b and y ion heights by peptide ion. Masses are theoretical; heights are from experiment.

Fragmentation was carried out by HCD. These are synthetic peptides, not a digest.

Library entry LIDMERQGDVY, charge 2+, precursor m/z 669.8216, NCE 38
182.081 : 45.0 = y1
227.175 : 27.0 = b2
281.150 : 7.0 = y2
342.202 : 30.0 = b3
581.257 : 1.0 = y5
737.358 : 21.0 = y6
758.387 : 9.0 = b6
866.400 : 16.0 = y7
886.445 : 2.0 = b7
943.467 : 3.0 = b8
997.441 : 38.0 = y8
1058.494 : 83.0 = b9
1112.468 : 100.0 = y9
1157.562 : 3.0 = b10
1225.552 : 12.0 = y10

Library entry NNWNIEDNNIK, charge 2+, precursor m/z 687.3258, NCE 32
147.113 : 22.0 = y1
229.093 : 100.0 = b2
260.197 : 11.0 = y2
374.240 : 13.0 = y3
415.172 : 39.0 = b3
488.283 : 36.0 = y4
529.215 : 12.0 = b4
603.310 : 39.0 = y5
642.299 : 6.0 = b5
732.352 : 93.0 = y6
845.436 : 62.0 = y7
886.369 : 3.0 = b7
959.479 : 89.0 = y8
1145.559 : 45.0 = y9

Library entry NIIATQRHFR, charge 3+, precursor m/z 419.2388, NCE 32
175.119 : 15.0 = y1
228.134 : 6.0 = b2
322.187 : 3.0 = y2
372.207 : 3.0 = y5^2
422.730 : 11.0 = y6^2
458.249 : 66.0 = y7^2
459.246 : 13.0 = y3
514.791 : 100.0 = y8^2
571.333 : 7.0 = y9^2

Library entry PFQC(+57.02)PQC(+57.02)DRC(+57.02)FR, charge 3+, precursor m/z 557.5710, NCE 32
175.119 : 7.0 = y1
245.128 : 14.0 = b2
319.663 : 5.0 = y4^2
322.187 : 2.0 = y2
373.187 : 7.0 = b3
482.218 : 3.0 = y3
521.221 : 1.0 = y7^2
533.218 : 2.0 = b4
569.748 : 40.0 = y8^2
638.319 : 9.0 = y4
649.763 : 49.0 = y9^2
713.792 : 81.0 = y10^2
787.326 : 100.0 = y11^2

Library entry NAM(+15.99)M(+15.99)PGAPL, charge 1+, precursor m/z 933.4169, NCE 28
229.155 : 31.0 = y2
333.123 : 39.0 = b3
454.266 : 97.0 = y5
480.158 : 64.0 = b4
601.301 : 19.0 = y6
634.232 : 16.0 = b6
705.269 : 100.0 = b7

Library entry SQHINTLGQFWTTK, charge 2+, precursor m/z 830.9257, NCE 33
147.113 : 13.0 = y1
216.098 : 9.0 = b2
248.160 : 22.0 = y2
349.208 : 28.0 = y3
353.157 : 100.0 = b3
466.241 : 27.0 = b4
490.251 : 2.0 = b9^2
535.287 : 23.0 = y4
563.786 : 1.0 = b10^2
580.284 : 8.0 = b5
681.331 : 7.0 = b6
682.356 : 17.0 = y5
723.380 : 22.0 = y12^2
794.416 : 7.0 = b7
810.414 : 3.0 = y6
851.437 : 3.0 = b8
867.436 : 23.0 = y7
979.496 : 9.0 = b9
980.520 : 13.0 = y8
1081.568 : 12.0 = y9
1126.564 : 7.0 = b10
1195.611 : 36.0 = y10
1308.695 : 16.0 = y11
1312.643 : 1.0 = b11
1445.754 : 4.0 = y12

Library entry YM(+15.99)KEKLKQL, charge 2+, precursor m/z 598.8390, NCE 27
260.160 : 31.0 = y2
311.106 : 34.0 = b2
388.255 : 22.0 = y3
443.790 : 12.0 = y7^2
469.262 : 16.0 = b7^2
517.307 : 36.0 = y8^2
533.292 : 100.0 = b8^2
629.434 : 18.0 = y5
758.477 : 26.0 = y6
809.423 : 28.0 = b6
886.572 : 90.0 = y7
937.518 : 45.0 = b7